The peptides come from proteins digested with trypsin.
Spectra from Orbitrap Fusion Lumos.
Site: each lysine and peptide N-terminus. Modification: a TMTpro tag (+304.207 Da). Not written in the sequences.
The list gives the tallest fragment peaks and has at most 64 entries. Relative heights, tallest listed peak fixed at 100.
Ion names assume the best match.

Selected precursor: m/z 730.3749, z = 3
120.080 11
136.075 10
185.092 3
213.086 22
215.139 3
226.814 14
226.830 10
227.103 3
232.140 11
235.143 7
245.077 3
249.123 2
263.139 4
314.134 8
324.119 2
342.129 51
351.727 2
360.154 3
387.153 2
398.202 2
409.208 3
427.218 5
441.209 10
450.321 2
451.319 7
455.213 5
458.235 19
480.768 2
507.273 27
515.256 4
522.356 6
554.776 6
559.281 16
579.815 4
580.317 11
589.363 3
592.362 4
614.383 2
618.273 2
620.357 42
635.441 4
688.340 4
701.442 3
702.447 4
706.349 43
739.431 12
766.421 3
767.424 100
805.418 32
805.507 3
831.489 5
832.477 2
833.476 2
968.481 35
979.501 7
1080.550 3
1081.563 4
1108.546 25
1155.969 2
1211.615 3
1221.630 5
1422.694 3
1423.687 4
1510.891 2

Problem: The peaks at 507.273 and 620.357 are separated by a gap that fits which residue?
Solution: Between the peaks lies a gap of 113.084, matching leucine or isoleucine (L/I), for which the residue mass is 113.084.

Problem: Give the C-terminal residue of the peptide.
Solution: Arginine, i.e. R.

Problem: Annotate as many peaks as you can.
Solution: 232.140: y(2), 458.235: y(4), 559.281: y(5), 706.349: y(6), 805.418: y(7), 968.481: y(8), 1081.563: y(9), 1422.694: y(12), 507.273: b(2), 620.357: b(3), 767.424: b(4), 979.501: b(6), 1108.546: b(7), 1221.630: b(8), 441.209: y(4)-NH3, 688.340: y(6)-H2O, 592.362: a(3), 739.431: a(4), 1080.550: a(7), 185.092: internal PD-CO, 213.086: internal PD, 227.103: internal PE, 235.143: internal YV-CO, 245.077: internal DE, 249.123: internal FT, 263.139: internal YV, 324.119: internal PDE-H2O, 342.129: internal PDE, 360.154: internal FPD, 455.213: internal PDEI, 618.273: internal PDEIY, 120.080: Imm-F, 136.075: Imm-Y, 1423.687: y(12) M+1

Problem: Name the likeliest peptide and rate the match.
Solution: SDLFPDEIYVFTPEGR
Assignment confidence: very high